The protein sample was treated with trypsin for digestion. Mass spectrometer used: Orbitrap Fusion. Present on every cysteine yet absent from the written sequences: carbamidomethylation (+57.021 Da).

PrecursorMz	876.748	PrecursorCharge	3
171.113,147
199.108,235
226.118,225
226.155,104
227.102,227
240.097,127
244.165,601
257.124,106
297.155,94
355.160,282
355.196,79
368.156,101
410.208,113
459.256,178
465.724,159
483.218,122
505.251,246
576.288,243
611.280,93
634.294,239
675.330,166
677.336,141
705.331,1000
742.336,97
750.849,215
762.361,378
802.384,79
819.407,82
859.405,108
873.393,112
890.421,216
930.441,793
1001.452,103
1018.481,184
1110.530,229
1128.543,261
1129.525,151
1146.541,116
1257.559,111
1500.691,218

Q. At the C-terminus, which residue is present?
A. It is lysine (K).

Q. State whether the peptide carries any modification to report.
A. Modifications to report: none.

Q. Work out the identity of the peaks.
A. y2 +PK at 244.165; y4 +SQ at 459.256; y6 +SE at 675.330; y7 +S at 762.361; y8 +Q at 890.421; y9 +Q at 1018.481; y10 +Q at 1146.541; y13 +PEQ at 1500.691; y13^2+ at 750.849; b5 at 505.251; b6 +A at 576.288; b7 +E at 705.331; b8 +P at 802.384; b9 +Q at 930.441; b9^2+ at 465.724; b11 +PT at 1128.543; y2-H2O at 226.155; y3-NH3 at 355.196; y8-NH3 at 873.393; y9-NH3 at 1001.452; y11-NH3 at 1257.559; y13-NH3^2+ at 742.336; b11-H2O at 1110.530; a7 at 677.336; int. PT-CO at 171.113; int. PT at 199.108; int. PQ at 226.118; int. EP at 227.102; int. QQ at 257.124; int. PAQ at 297.155; int. EPQ at 355.160; int. PEQQ at 483.218; int. PEQQQ at 611.280; int. PAQHAE at 634.294

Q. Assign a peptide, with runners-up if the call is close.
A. APAQHAEPQPTPEQQQQSSESQPK - firm

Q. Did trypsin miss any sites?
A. No site was missed.

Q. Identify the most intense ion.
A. For m/z 705.331, the assignment is b7: the first 7 residues (APAQHAE), charge 1+.